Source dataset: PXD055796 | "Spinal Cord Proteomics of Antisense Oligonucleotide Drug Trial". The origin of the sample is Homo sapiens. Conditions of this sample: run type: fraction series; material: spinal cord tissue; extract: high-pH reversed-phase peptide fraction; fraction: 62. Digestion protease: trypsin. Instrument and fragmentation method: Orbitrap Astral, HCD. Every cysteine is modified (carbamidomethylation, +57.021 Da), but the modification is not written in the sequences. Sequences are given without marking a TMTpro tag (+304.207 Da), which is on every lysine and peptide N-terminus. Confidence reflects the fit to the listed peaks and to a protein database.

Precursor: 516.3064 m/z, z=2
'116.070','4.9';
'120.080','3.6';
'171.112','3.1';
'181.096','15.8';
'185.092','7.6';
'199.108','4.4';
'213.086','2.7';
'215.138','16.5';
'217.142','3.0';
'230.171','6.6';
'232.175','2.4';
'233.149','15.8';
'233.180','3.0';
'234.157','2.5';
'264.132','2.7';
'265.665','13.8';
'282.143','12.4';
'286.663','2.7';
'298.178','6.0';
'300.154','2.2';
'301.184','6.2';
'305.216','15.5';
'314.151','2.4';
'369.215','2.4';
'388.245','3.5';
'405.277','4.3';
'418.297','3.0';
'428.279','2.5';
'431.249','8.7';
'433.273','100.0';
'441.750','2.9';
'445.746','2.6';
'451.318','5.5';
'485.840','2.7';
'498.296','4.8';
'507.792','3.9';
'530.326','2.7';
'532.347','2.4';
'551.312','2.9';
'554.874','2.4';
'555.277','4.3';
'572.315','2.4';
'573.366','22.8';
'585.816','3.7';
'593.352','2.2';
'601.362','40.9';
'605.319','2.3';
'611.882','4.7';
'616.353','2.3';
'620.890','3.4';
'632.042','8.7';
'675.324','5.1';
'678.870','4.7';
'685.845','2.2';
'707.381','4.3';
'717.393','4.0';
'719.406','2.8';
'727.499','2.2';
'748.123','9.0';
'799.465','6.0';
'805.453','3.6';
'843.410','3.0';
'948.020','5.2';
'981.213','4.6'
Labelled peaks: 233.149 (y2+ +TI); 431.249 (y4+ +PT); 433.273 (b1+ +Q); 530.326 (b2+ +P); 601.362 (b3+ +A); 799.465 (b5+ +PT); 215.138 (y2-H2O+); 405.277 (a1+); 573.366 (a3+); 507.792 (prec-NH3++); 171.112 (int(PT-CO)); 181.096 (int(PT-H2O)); 199.108 (int(PT)); 282.143 (int(PTT-H2O)); 300.154 (int(PTT)); 305.216 (whole tag)
Likeliest peptide: QPAPTTI, 65%; or something else, 35%